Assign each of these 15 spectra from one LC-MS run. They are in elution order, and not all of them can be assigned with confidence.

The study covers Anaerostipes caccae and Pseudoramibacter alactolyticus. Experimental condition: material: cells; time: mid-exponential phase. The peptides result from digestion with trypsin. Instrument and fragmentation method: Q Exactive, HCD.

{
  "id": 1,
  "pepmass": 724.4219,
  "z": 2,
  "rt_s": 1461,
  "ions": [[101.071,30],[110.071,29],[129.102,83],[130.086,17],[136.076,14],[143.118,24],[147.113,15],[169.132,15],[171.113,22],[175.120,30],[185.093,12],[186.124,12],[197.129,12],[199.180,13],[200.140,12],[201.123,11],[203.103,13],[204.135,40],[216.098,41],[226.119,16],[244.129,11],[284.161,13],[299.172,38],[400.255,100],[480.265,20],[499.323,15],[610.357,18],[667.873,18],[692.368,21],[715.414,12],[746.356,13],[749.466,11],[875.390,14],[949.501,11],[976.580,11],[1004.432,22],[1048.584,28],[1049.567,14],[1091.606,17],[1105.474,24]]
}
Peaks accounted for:
147.11	y(1)
204.14	y(2)
400.26	y(4)
499.32	y(5)
749.47	y(7)
976.58	y(9)
1091.61	y(10)
610.36	y(11)²⁺
667.87	y(12)²⁺
949.50	b(8)
1048.58	b(9)
129.10	y(1)-H2O
130.09	y(1)-NH3
186.12	y(2)-H2O
201.12	a(2)
715.41	prec-H2O²⁺
110.07	imm H
Proposed peptide: LDKN[+0.9840]NIIHVPVGK
Probability: 0.95
Matched intensity: 50%; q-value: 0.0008; Measured neutral mass: 1446.829 Da

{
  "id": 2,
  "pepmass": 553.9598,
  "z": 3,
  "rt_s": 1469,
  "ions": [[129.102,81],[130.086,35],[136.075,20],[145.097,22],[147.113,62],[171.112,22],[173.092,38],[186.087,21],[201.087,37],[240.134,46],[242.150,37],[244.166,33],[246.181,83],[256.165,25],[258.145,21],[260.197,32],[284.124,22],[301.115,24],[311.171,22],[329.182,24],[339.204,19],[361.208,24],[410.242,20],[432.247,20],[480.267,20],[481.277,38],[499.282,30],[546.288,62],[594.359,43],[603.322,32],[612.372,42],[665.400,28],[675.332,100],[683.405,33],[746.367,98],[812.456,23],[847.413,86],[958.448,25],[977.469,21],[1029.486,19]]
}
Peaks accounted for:
147.11	y(1)
246.18	y(2)
361.21	y(3)
432.25	y(4)
546.29	y(5)
675.33	y(6)
746.37	y(7)
847.41	y(8)
258.15	b(2)
499.28	b(5)
612.37	b(6)
683.41	b(7)
812.46	b(8)
129.10	y(1)-H2O
130.09	y(1)-NH3
958.45	y(9)-H2O
1029.49	y(10)-H2O
240.13	b(2)-H2O
339.20	b(3)-H2O
410.24	b(4)-H2O
481.28	b(5)-H2O
594.36	b(6)-H2O
665.40	b(7)-H2O
145.10	internal-TA-CO
171.11	internal-VA
173.09	internal-TA
186.09	internal-NA
201.09	internal-AE
242.15	internal-VAA
256.17	internal-AAL
301.12	internal-NAD
Proposed peptide: EKVAALAETAENADVK with an M+1 precursor
Probability: 0.99
Matched intensity: 85%; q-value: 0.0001; Measured neutral mass: 1658.858 Da (M+1 peak)

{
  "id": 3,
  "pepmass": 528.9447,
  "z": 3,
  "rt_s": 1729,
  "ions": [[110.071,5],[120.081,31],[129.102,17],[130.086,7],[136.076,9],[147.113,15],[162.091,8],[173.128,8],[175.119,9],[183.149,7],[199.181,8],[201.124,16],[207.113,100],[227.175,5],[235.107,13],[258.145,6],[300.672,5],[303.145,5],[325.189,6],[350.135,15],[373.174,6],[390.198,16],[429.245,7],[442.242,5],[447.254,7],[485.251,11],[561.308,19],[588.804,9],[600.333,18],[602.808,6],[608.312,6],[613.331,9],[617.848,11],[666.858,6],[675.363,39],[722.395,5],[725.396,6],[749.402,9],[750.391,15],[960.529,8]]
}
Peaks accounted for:
147.11	y(1)
390.20	y(3)
600.33	y(5)
300.67	y(5)²⁺
447.25	y(7)²⁺
561.31	y(9)²⁺
617.85	y(10)²⁺
675.36	y(11)²⁺
235.11	b(2)
350.14	b(3)
129.10	y(1)-H2O
130.09	y(1)-NH3
258.15	y(2)-H2O
373.17	y(3)-NH3
207.11	a(2)
199.18	internal-IL-CO
227.18	internal-IL
325.19	internal-PIN
110.07	imm H
120.08	imm F
Proposed peptide: SFDILDRHPINEK with an M+1 precursor
Probability: 0.99
Matched intensity: 68%; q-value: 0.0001; Measured neutral mass: 1583.812 Da (M+1 peak)

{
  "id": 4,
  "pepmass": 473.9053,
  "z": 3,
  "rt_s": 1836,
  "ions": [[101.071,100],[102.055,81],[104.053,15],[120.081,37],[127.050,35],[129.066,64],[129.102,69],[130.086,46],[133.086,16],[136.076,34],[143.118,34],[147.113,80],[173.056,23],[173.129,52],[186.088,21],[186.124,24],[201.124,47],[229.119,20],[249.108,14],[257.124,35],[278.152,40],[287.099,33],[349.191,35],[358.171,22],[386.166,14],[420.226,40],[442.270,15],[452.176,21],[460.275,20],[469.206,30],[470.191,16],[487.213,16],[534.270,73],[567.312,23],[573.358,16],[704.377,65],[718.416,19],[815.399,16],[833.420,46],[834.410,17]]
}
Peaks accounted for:
147.11	y(1)
278.15	y(2)
349.19	y(3)
420.23	y(4)
534.27	y(5)
704.38	y(7)
833.42	y(8)
173.06	b(2)
287.10	b(3)
386.17	b(4)
487.21	b(5)
129.10	y(1)-H2O
130.09	y(1)-NH3
469.21	b(5)-H2O
470.19	b(5)-NH3
358.17	a(4)
173.13	internal-VT-CO
186.09	internal-NA
201.12	internal-VT
229.12	internal-VE
257.12	internal-NAA
102.06	imm E
104.05	imm M
Proposed peptide: GDNVTVEGINAAMK with an M+1 precursor
Probability: 0.99
Matched intensity: 65%; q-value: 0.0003; Measured neutral mass: 1418.694 Da (M+1 peak)

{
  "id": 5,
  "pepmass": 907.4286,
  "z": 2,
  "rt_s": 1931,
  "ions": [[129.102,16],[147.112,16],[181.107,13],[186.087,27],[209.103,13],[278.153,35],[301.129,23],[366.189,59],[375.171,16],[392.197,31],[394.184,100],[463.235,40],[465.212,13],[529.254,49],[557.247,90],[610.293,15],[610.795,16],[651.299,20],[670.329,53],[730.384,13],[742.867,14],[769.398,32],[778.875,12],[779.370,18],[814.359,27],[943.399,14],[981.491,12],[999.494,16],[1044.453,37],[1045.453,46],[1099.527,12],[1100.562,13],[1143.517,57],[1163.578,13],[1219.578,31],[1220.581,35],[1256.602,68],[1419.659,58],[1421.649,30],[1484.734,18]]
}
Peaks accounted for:
147.11	y(1)
278.15	y(2)
392.20	y(3)
463.24	y(4)
651.30	y(6)
814.36	y(7)
943.40	y(8)
1044.45	y(9)
1143.52	y(10)
1256.60	y(11)
1419.66	y(12)
778.88	y(13)²⁺
186.09	b(2)
394.18	b(4)
557.25	b(5)
670.33	b(6)
769.40	b(7)
999.49	b(9)
1219.58	b(11)
610.29	b(11)²⁺
1421.65	b(13)
129.10	y(1)-H2O
375.17	y(3)-NH3
981.49	b(9)-H2O
366.19	a(4)
529.25	a(5)
181.11	internal-AH-CO
209.10	internal-AH
301.13	internal-HY
610.80	b(11)²⁺ isotope
1045.45	y(9) isotope
1220.58	b(11) isotope
Proposed peptide: ANAHYIVTEYGMANMK with an M+1 precursor
Probability: 0.99
Matched intensity: 91%; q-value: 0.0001; Measured neutral mass: 1812.843 Da (M+1 peak)

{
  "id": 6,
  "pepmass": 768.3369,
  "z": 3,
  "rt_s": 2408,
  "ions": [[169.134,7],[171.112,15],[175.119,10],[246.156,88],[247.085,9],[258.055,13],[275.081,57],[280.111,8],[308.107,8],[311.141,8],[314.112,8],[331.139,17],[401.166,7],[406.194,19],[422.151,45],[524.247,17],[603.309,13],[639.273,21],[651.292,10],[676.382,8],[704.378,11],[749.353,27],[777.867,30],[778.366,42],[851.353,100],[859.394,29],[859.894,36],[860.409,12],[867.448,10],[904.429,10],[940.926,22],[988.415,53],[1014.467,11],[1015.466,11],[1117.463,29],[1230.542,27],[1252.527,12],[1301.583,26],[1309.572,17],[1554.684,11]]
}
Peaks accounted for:
175.12	y(1)
246.16	y(2)
524.25	y(4)
639.27	y(5)
851.35	y(7)
988.42	y(8)
1117.46	y(9)
1230.54	y(10)
1301.58	y(11)
651.29	y(11)²⁺
749.35	y(13)²⁺
777.87	y(14)²⁺
859.39	y(15)²⁺
940.93	y(16)²⁺
1014.47	y(17)²⁺
275.08	b(2)
422.15	b(3)
258.06	b(2)-NH3
247.09	a(2)
171.11	internal-VA
280.11	internal-C[+57.0215]F-CO
308.11	internal-C[+57.0215]F
311.14	internal-FY
778.37	y(14)²⁺ isotope
859.89	y(15)²⁺ isotope
Proposed peptide: NC[+57.0215]FYYGPVALEHPDDYDAR with an M+1 precursor
Probability: 0.99
Matched intensity: 81%; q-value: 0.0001; Measured neutral mass: 2301.989 Da (M+1 peak)

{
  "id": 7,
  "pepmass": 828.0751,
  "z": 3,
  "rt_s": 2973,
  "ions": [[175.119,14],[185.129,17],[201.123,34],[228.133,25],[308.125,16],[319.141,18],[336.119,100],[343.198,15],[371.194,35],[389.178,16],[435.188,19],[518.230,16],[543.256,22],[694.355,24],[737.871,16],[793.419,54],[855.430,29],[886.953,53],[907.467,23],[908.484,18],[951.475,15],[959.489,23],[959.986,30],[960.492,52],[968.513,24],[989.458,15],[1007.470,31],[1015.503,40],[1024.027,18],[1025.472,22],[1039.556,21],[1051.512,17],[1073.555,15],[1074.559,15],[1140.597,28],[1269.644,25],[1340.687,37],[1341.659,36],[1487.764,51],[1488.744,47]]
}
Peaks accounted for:
371.19	y(6)²⁺
855.43	y(7)
968.51	y(8)
1039.56	y(9)
1140.60	y(10)
1269.64	y(11)
1340.69	y(12)
1487.76	y(13)
959.99	y(17)²⁺
1024.03	y(18)²⁺
1073.56	y(19)²⁺
336.12	b(3)
435.19	b(4)
201.12	y(2)-NH3
951.48	y(8)-NH3
1015.50	y(18)-NH3²⁺
308.13	a(3)
185.13	internal-AL
228.13	internal-VQ
319.14	internal-FGN
960.49	y(17)²⁺ isotope
Proposed peptide: DGYVQFGNIFAETALNEKEHAK with an M+1 precursor
Probability: 0.99
Matched intensity: 58%; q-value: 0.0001; Measured neutral mass: 2481.203 Da (M+1 peak)

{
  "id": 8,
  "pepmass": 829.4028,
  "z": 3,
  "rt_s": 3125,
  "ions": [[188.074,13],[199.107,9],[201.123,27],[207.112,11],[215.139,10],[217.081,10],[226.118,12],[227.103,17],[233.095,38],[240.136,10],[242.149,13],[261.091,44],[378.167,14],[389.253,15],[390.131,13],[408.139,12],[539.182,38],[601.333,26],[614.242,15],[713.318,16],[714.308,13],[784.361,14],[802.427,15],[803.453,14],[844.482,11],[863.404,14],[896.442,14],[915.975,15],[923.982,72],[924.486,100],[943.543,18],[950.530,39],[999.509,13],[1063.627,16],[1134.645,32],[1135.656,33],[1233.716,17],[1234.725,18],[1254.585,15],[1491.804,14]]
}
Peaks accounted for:
389.25	y(3)
803.45	y(7)
950.53	y(8)
1063.63	y(9)
1134.65	y(10)
1233.72	y(11)
923.98	y(17)²⁺
261.09	b(2)
539.18	b(4)
802.43	y(15)-NH3²⁺
233.10	a(2)
378.17	internal-YDV
390.13	internal-EYD-H2O
408.14	internal-EYD
614.24	internal-PESGNE
924.49	y(17)²⁺ isotope
1135.66	y(10) isotope
1234.73	y(11) isotope
Proposed peptide: MEYDVPESGNEVAIFVDTVNKK with an M+2 precursor
Probability: 0.50
Not ruled out: MEYDVPESGN[+0.9840]EVAIFVDTVNKK with an M+1 precursor 0.40
Deamidation and a 13C precursor both add about 1 Da.
Measured neutral mass: 2485.187 Da (M+2 peak)

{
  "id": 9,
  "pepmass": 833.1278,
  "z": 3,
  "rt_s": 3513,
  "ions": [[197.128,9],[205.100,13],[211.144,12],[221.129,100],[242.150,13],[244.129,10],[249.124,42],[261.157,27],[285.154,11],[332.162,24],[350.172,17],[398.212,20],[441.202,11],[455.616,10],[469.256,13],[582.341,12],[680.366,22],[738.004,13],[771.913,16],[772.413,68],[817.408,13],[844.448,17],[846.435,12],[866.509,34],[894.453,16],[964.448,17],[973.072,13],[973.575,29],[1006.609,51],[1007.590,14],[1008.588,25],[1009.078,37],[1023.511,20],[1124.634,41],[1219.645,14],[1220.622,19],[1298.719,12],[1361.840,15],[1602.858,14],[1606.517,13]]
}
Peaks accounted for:
261.16	y(2)
398.21	y(3)
469.26	y(4)
582.34	y(5)
1006.61	y(9)
1361.84	y(12)
866.51	y(15)²⁺
973.07	y(17)²⁺
1008.59	y(18)²⁺
1124.63	y(20)²⁺
249.12	b(2)
350.17	b(3)
244.13	y(2)-NH3
332.16	b(3)-H2O
221.13	a(2)
242.15	internal-IQ
973.58	y(17)²⁺ isotope
Proposed peptide: TFTMANVIQELNKPTLIIAHNK with an M+1 precursor
Probability: 0.99
Matched intensity: 55%; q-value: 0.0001; Measured neutral mass: 2496.362 Da (M+1 peak)

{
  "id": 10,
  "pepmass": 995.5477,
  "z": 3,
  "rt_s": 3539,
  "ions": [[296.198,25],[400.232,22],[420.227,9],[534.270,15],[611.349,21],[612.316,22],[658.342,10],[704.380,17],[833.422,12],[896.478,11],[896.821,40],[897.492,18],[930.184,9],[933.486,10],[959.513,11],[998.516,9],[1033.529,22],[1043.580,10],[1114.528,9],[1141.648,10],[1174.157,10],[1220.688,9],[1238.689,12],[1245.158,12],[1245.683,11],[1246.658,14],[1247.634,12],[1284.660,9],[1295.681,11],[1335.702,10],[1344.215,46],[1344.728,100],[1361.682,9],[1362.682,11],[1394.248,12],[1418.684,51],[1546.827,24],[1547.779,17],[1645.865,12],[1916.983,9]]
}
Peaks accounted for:
420.23	y(4)
534.27	y(5)
704.38	y(7)
833.42	y(8)
1033.53	y(10)
1246.66	y(12)
1361.68	y(13)
1418.68	y(14)
1645.87	y(16)
1916.98	y(19)
1245.16	y(25)²⁺
1295.68	y(26)²⁺
1344.22	y(27)²⁺
896.48	y(27)³⁺
296.20	b(3)
1238.69	b(13)
1335.70	y(27)-NH3²⁺
1220.69	b(13)-H2O
1344.73	b(28)-NH3²⁺
896.82	y(27)³⁺ isotope
1362.68	y(13) isotope
Proposed peptide: VPVPTGSTTLLTAVVKGDNVTVEGINAAMK with an M+2 precursor
Probability: 0.90
Matched intensity: 64%; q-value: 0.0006; Measured neutral mass: 2983.621 Da (M+2 peak)

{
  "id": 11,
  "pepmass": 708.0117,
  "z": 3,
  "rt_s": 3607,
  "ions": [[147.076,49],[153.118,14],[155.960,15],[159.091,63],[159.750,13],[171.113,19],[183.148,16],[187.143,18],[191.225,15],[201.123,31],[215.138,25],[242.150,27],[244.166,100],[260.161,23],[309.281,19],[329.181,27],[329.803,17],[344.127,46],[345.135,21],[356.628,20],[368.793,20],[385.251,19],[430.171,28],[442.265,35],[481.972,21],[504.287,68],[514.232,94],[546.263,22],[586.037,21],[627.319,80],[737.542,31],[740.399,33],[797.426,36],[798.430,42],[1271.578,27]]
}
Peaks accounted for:
147.08	y(1)
260.16	y(2)
171.11	b(2)
242.15	b(3)
329.18	b(4)
442.27	b(5)
430.17	internal-WEN
159.09	imm W
Proposed peptide: GLASLC[+57.0215]VGGGM[+15.9949]GVASVWENLQ with an M+1 precursor
Probability: 0.70
Not ruled out: GLASLC[+57.0215]VGGGMGVASVW[+15.9949]ENLQ with an M+1 precursor 0.20
Too few site-determining ions to place the modification firmly.
Measured neutral mass: 2121.013 Da (M+1 peak)

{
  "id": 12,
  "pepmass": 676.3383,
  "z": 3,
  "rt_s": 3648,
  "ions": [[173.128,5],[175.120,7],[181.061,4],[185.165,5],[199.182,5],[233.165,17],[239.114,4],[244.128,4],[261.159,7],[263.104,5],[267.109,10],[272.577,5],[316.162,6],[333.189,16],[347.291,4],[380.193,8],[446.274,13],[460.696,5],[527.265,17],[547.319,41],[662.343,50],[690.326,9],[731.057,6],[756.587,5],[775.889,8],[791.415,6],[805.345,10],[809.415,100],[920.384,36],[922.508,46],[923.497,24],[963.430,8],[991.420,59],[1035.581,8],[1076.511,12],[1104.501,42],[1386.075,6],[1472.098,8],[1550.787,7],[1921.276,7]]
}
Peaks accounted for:
175.12	y(1)
333.19	y(3)
446.27	y(4)
547.32	y(5)
662.34	y(6)
809.42	y(7)
922.51	y(8)
1035.58	y(9)
267.11	b(2)
380.19	b(3)
527.27	b(4)
690.33	b(5)
805.35	b(6)
920.38	b(7)
460.70	b(7)²⁺
991.42	b(8)
1104.50	b(9)
316.16	y(3)-NH3
791.42	y(7)-H2O
239.11	a(2)
963.43	a(8)
1076.51	a(9)
233.17	internal-LF-CO
261.16	internal-LF
263.10	internal-FD
Proposed peptide: HELFYDDALIFDTLASR with an M+1 precursor
Probability: 0.99
Matched intensity: 84%; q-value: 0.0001; Measured neutral mass: 2025.993 Da (M+1 peak)

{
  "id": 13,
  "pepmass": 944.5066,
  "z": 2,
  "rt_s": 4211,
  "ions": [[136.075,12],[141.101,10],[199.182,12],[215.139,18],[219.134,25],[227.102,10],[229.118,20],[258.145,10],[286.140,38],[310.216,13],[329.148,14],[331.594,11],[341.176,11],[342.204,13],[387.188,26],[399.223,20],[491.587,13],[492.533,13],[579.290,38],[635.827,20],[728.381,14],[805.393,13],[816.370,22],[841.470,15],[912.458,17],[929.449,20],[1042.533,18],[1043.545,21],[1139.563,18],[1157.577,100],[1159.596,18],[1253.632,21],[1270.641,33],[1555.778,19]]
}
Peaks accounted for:
219.13	y(2)
329.15	b(3)
816.37	b(7)
929.45	b(8)
1042.53	b(9)
1157.58	b(10)
579.29	b(10)²⁺
1270.64	b(11)
635.83	b(11)²⁺
1555.78	b(14)
1139.56	b(10)-H2O
1253.63	b(11)-NH3
215.14	internal-LT
229.12	internal-LD
258.15	internal-KE
286.14	internal-IGD
342.20	internal-ILD
387.19	internal-KEE
399.22	internal-DIIG
1043.55	b(9) isotope
Proposed peptide: EAQTKEEILDIIGDLTV with an M+1 precursor
Probability: 0.99
Matched intensity: 74%; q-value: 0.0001; Measured neutral mass: 1886.999 Da (M+1 peak)

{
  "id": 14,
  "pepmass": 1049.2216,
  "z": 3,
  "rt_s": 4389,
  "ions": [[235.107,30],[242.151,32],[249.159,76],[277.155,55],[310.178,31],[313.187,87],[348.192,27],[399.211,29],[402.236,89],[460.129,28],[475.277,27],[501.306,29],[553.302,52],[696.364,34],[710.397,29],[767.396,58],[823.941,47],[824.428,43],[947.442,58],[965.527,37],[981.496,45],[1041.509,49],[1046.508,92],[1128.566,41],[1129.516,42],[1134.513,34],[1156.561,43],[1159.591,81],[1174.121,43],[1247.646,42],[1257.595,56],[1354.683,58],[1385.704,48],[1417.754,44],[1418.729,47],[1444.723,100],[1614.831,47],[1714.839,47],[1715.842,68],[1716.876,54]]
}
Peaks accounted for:
399.21	y(3)
947.44	y(8)
1046.51	y(9)
1159.59	y(10)
1444.72	y(13)
1614.83	y(15)
242.15	b(3)
313.19	b(4)
Proposed peptide: LGAALGGQIETFTGLTGIGDLIVTC[+57.0215]TSVHSR with an M+1 precursor
Probability: 0.90
Matched intensity: 27%; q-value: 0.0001; Measured neutral mass: 3144.643 Da (M+1 peak)

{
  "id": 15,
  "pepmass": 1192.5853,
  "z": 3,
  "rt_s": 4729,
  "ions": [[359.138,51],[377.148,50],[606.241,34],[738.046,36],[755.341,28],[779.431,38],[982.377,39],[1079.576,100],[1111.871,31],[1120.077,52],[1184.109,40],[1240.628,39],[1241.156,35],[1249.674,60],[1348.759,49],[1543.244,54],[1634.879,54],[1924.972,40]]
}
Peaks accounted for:
779.43	y(7)
1079.58	y(10)
1249.67	y(12)
1348.76	y(13)
1634.88	y(16)
1184.11	y(23)²⁺
1240.63	y(24)²⁺
1543.24	y(29)²⁺
377.15	b(4)
982.38	b(9)
359.14	b(4)-H2O
Proposed peptide: TGMSIDDFDLIEANEAFAAQSVAVGKDLGFDLSK with an M+1 precursor
Probability: 0.90
Matched intensity: 69%; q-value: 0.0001; Measured neutral mass: 3574.734 Da (M+1 peak)